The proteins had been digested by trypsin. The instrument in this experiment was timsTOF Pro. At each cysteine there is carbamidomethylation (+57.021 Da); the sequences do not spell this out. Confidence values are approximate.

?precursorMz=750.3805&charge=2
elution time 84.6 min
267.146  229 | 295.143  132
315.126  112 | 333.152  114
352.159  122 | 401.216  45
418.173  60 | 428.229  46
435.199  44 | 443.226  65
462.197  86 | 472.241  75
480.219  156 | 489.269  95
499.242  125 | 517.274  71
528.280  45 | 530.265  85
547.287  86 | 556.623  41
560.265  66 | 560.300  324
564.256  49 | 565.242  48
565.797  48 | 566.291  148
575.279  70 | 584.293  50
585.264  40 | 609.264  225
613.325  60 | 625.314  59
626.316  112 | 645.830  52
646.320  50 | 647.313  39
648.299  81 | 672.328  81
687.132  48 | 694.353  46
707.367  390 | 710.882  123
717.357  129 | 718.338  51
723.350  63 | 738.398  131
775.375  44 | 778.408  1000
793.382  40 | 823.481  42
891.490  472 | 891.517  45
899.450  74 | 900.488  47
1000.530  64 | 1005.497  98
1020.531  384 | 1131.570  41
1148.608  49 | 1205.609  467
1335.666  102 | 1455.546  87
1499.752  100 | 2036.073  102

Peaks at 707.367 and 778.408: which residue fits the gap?
The gap equals 71.041 and corresponds to alanine (A), which has a residue mass of 71.037.

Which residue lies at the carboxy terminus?
Lysine, written K.

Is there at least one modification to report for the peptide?
No modification to report.

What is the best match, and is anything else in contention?
FFGQEIAFANIDK (99%)

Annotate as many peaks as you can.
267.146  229 a2 | 295.143  132 b2
315.126  112 int. GQE | 333.152  114 int. FGQ
352.159  122 b3 | 401.216  45 unassigned
418.173  60 unassigned | 428.229  46 unassigned
435.199  44 unassigned | 443.226  65 unassigned
462.197  86 int. FGQE | 472.241  75 y4-NH3
480.219  156 b4 | 489.269  95 y4
499.242  125 unassigned | 517.274  71 unassigned
528.280  45 unassigned | 530.265  85 unassigned
547.287  86 unassigned | 556.623  41 unassigned
560.265  66 unassigned | 560.300  324 y5
564.256  49 unassigned | 565.242  48 unassigned
565.797  48 y10-H2O^2+ | 566.291  148 y10-NH3^2+
575.279  70 unassigned | 584.293  50 unassigned
585.264  40 unassigned | 609.264  225 b5
613.325  60 unassigned | 625.314  59 unassigned
626.316  112 unassigned | 645.830  52 unassigned
646.320  50 unassigned | 647.313  39 unassigned
648.299  81 unassigned | 672.328  81 unassigned
687.132  48 unassigned | 694.353  46 unassigned
707.367  390 y6 | 710.882  123 unassigned
717.357  129 unassigned | 718.338  51 unassigned
723.350  63 unassigned | 738.398  131 unassigned
775.375  44 b7-H2O | 778.408  1000 y7
793.382  40 b7 | 823.481  42 unassigned
891.490  472 y8 | 891.517  45 unassigned
899.450  74 unassigned | 900.488  47 unassigned
1000.530  64 unassigned | 1005.497  98 unassigned
1020.531  384 y9 | 1131.570  41 y10-NH3
1148.608  49 unassigned | 1205.609  467 y11
1335.666  102 y12-NH3 | 1455.546  87 unassigned
1499.752  100 prec | 2036.073  102 unassigned